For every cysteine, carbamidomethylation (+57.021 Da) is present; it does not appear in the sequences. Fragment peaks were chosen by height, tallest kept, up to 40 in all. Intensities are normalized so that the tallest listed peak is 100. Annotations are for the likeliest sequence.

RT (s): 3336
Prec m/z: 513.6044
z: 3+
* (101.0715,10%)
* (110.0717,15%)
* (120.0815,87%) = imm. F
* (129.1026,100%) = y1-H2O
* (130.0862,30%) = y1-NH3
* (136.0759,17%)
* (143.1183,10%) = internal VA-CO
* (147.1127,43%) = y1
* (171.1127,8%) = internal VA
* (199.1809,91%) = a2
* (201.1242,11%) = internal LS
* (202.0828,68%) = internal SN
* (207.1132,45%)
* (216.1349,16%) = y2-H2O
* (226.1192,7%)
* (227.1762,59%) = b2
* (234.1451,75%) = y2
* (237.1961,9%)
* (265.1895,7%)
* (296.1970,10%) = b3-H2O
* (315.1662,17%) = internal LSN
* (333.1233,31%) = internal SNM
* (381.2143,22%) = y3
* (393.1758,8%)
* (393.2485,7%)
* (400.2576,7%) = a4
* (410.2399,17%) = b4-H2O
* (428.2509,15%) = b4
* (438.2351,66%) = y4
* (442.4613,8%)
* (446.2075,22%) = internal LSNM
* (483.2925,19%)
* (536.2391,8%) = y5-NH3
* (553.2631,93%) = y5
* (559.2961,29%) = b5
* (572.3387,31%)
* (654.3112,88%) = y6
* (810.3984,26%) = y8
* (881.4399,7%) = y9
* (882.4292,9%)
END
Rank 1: LLSNMVAGVTN[Deamidated]GFSK
Confidence in the match: 0.99
Mods: deamidation on N11 | Monoisotopic mass: 1537.7810 Da | Protein: Large ribosomal subunit protein uL6 (rplF, A0A0B7H039) | Measured neutral mass: 1537.791 Da

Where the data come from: Conditions of this sample: material: cell pellet. Proteins were cut into peptides with trypsin. Instrument used: Q Exactive.